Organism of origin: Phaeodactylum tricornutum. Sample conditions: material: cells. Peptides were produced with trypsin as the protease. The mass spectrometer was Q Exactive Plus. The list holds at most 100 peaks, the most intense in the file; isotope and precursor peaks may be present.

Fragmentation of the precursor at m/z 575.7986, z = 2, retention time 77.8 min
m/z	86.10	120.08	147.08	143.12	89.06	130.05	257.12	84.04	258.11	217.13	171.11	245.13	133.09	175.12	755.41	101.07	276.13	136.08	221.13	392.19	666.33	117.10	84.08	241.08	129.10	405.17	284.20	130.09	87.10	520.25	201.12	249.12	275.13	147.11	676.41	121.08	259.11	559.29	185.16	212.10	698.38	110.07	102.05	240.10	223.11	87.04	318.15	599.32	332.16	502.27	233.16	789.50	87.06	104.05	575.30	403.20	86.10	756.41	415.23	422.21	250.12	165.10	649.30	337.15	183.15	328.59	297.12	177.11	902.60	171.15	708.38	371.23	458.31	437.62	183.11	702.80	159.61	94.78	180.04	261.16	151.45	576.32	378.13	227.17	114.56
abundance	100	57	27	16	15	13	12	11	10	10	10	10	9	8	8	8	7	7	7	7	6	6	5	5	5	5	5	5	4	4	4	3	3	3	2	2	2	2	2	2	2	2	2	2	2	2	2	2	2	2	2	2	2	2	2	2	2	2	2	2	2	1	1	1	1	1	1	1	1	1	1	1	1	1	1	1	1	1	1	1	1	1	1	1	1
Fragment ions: 84.04 -> imm(Q-NH3); 86.10 -> imm(L/I); 87.06 -> imm(N); 101.07 -> imm(Q); 120.08 -> imm(F); 121.08 -> imm(F) 13C; 130.05 -> y1-NH3+; 143.12 -> a2+; 147.08 -> y1+; 171.11 -> b2+; 183.11 -> internal LS-H2O; 201.12 -> internal LS; 212.10 -> internal NP; 217.13 -> internal PF-CO; 227.17 -> internal LL; 245.13 -> internal PF; 257.12 -> y2-H2O+; 258.11 -> y2-NH3+; 275.13 -> y2+; 276.13 -> internal FQ; 284.20 -> b3+; 371.23 -> b4+; 392.19 -> internal PFF; 405.17 -> y3-NH3+; 422.21 -> y3+; 520.25 -> internal PFFQ; 649.30 -> y5-NH3+; 666.33 -> y5+
Suggested sequence: GLLSNPFFQQ
Estimated confidence: 99%
Mods: none | Formula: C54H79N13O15 | Theoretical neutral mass: 1149.5819 Da | Error: +0.7 ppm | Matched intensity: 68% | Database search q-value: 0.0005 | From protein: Protein kinase domain-containing protein (PTTT1_LOCUS3039, A0A8J9WYT5) | Organism: Phaeodactylum tricornutum | Measured neutral mass: 1149.583 Da | Stretches of unproven order: G1-L2, P6-F7